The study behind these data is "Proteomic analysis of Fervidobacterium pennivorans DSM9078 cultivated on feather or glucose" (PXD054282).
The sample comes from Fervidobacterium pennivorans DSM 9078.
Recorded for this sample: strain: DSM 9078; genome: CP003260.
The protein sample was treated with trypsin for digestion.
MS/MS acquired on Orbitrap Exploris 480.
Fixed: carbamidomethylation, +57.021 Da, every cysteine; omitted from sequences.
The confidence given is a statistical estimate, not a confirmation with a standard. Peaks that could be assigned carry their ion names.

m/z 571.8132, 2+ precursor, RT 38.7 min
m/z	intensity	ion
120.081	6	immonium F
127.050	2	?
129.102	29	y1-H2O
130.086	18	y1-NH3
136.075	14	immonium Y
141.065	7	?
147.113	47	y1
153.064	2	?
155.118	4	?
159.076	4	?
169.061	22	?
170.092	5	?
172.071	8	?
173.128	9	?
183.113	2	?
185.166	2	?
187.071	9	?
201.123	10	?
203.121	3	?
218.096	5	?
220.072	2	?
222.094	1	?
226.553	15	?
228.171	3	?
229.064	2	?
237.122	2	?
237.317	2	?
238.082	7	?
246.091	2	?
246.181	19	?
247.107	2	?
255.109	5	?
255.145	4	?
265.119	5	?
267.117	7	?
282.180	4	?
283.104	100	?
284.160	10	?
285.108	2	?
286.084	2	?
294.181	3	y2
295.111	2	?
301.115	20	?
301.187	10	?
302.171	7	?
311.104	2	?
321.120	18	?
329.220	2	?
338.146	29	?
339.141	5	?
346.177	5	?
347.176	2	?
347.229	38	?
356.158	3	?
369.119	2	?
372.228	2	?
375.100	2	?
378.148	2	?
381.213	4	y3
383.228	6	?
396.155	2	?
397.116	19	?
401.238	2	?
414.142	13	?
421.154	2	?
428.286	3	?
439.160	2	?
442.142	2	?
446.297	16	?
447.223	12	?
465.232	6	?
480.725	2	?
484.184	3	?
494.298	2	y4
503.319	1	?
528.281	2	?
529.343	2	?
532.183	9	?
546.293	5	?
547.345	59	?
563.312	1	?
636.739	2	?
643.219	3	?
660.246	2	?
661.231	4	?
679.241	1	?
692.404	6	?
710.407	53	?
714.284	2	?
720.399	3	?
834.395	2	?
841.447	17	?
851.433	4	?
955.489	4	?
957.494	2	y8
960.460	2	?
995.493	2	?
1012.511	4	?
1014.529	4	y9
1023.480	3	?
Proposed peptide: KGNSYVISFK
Assignment confidence: highly likely, 90%
PTMs: none
Calculated mass: 1141.6132 Da
Explained intensity: 15%
Cleavages seen: 6 of 9
Organism: Fervidobacterium pennivorans
Measured neutral mass: 1141.612 Da
Residues whose order the peaks leave open: N3-V6
Likely co-fragmented peptide: EGNMYTVTVK, 2+, precursor 571.28. Ions: 187.071 (b2); 246.181 (y2); 301.115 (b3); 347.229 (y3); 446.297 (y4); 547.345 (y5); 710.407 (y6); 841.447 (y7); 955.489 (y8); 1012.511 (y9)